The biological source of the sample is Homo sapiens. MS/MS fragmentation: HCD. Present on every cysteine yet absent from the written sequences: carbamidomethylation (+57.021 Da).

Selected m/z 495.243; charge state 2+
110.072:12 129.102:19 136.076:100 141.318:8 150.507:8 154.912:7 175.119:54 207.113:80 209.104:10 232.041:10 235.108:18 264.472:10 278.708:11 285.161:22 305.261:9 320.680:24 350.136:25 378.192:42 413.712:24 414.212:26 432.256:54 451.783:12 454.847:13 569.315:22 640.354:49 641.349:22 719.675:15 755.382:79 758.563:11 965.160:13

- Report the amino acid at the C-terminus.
  Arginine, written R.

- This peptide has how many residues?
  Number of residues: 8.

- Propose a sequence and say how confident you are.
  {"YADAHKER": "very strong"}

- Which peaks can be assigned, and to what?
  110.072 (imm. H); 136.076 (imm. Y); 175.119 (y1); 207.113 (a2); 209.104 (int. AH); 235.108 (b2); 285.161 (y4 2+); 320.680 (y5 2+); 350.136 (b3); 378.192 (y6 2+); 413.712 (y7 2+); 414.212 (y7 2+ isotope); 432.256 (y3); 569.315 (y4); 640.354 (y5); 755.382 (y6)